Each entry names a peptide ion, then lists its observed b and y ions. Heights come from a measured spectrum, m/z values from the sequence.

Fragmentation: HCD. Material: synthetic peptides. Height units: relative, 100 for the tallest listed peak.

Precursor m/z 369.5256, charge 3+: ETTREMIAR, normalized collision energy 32
175.119 100 y1
246.156 38 y2
359.240 37 y3
388.216 5 y6^2+
438.740 13 y7^2+
489.263 16 y8^2+
490.281 13 y4
619.323 8 y5

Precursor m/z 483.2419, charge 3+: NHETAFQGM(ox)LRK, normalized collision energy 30
147.113 29 y1
252.109 34 b2
310.681 5 y5^2+
350.656 5 b6^2+
381.152 7 b3
416.298 5 y3
448.245 15 y7^2+
482.199 8 b4
483.763 100 y8^2+
534.287 7 y9^2+
553.237 37 b5
598.808 29 y10^2+
620.355 69 y5
700.305 21 b6
748.413 23 y6

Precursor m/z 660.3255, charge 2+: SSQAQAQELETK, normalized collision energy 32
147.113 13 y1
175.071 18 b2
248.160 49 y2
303.130 33 b3
374.167 42 b4
377.203 26 y3
473.746 2 y8^2+
490.287 34 y4
502.226 6 b5
509.264 1 y9^2+
573.263 7 b6
616.810 1 y11^2+
619.330 33 y5
701.321 2 b7
747.388 37 y6
818.425 100 y7
830.364 2 b8
943.448 1 b9
946.484 53 y8
1017.521 82 y9
1072.491 1 b10
1145.580 7 y10

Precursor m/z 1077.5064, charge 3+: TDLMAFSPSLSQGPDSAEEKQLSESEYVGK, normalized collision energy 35
147.113 12 y1
204.134 51 y2
217.082 94 b2
303.203 29 y3
330.166 100 b3
461.206 9 b4
466.266 29 y4
532.244 11 b5
570.283 5 y10^2+
595.309 7 y5
679.312 3 b6
682.341 17 y6
811.383 9 y7
898.415 18 y8
948.447 5 y17^2+
976.958 3 y18^2+
1011.499 10 y9
1084.503 3 y20^2+
1139.558 6 y10
1233.088 2 y23^2+
1267.653 7 y11
1396.695 5 y12
1525.738 2 y13
1683.807 4 y15

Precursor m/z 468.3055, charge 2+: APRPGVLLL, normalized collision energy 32
132.102 18 y1
169.097 1 b2
245.186 20 y2
289.674 2 b6^2+
325.198 6 b3
346.216 8 b7^2+
358.270 1 y3
402.758 4 b8^2+
479.272 3 b5
578.341 47 b6
611.413 1 y6
691.425 100 b7
767.514 1 y7
804.509 22 b8
864.567 1 y8